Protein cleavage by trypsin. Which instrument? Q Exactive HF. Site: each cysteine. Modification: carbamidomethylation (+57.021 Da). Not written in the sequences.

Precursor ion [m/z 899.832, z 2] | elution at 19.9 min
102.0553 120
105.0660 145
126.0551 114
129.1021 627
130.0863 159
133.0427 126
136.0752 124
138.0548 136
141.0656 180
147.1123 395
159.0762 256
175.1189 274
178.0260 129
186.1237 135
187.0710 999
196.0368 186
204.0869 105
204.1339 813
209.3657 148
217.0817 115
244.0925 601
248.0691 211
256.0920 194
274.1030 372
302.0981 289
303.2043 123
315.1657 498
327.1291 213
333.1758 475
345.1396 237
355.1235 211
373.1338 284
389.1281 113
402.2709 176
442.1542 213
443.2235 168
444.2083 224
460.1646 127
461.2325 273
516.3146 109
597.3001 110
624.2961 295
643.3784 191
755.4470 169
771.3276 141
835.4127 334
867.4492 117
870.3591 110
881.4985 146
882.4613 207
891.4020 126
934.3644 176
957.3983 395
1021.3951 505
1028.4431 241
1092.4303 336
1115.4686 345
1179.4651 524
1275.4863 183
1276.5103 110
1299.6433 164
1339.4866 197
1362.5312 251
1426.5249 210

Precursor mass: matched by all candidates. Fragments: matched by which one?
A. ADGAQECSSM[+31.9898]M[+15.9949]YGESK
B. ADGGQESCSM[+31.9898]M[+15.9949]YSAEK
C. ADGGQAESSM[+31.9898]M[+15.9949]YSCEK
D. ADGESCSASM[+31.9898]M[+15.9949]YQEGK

D; ADGESCSASM[+31.9898]M[+15.9949]YQEGK. The counts of b and y ions that match are 3 for A, 3 for B, 3 for C and 16 for D.

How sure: 90%
Peaks accounted for:
102.0553  Imm-E
129.1021  y(1)-H2O+
130.0863  y(1)-NH3+
133.0427  Imm-C(cam)
136.0752  Imm-Y
147.1123  y(1)+
159.0762  a(2)+
186.1237  y(2)-H2O+
187.0710  b(2)+
204.1339  y(2)+
217.0817  internal ES
244.0925  b(3)+
248.0691  internal SC
256.0920  internal GES-H2O
274.1030  internal GES
302.0981  internal DGE
315.1657  y(3)-H2O+
333.1758  y(3)+
345.1396  a(4)+
355.1235  b(4)-H2O+
373.1338  b(4)+
389.1281  internal DGES
442.1542  b(5)-H2O+
443.2235  y(4)-H2O+
444.2083  y(4)-NH3+
460.1646  b(5)+
461.2325  y(4)+
624.2961  y(5)+
771.3276  y(6)+
870.3591  y(7)-CH4SO+
934.3644  y(7)+
957.3983  y(8)-CH4SO+
1021.3951  y(8)+
1092.4303  y(9)+
1115.4686  y(10)-CH4SO+
1179.4651  y(10)+
1275.4863  y(11)-CH4SO+
1339.4866  y(11)+
1362.5312  y(12)-CH4SO+
1426.5249  y(12)+